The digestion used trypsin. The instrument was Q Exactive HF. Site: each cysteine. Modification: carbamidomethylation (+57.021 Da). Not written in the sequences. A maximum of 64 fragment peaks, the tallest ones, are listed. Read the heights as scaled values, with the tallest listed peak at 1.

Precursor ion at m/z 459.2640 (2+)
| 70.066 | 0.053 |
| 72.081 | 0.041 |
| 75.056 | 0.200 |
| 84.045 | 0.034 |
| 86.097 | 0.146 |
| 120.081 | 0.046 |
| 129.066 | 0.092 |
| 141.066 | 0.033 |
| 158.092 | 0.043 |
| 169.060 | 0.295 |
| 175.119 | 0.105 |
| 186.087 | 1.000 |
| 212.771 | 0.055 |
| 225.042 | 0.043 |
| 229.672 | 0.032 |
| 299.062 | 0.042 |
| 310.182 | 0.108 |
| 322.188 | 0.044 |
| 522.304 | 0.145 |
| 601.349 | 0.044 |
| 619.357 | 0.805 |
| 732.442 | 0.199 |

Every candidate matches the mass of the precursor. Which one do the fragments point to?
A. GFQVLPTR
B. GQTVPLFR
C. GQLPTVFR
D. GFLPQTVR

The answer is C. The counts of b and y ions that match are 1 for A, 4 for B, 7 for C and 1 for D.

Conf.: 0.99
Assigned peaks: 175.119 y1, 322.188 y2, 522.304 y4, 619.357 y5, 310.182 y5(2+), 732.442 y6, 186.087 b2, 601.349 y5-H2O, 169.060 b2-NH3, 158.092 a2, 70.066 Imm-P, 72.081 Imm-V, 84.045 Imm-Q-NH3, 86.097 Imm-L/I, 120.081 Imm-F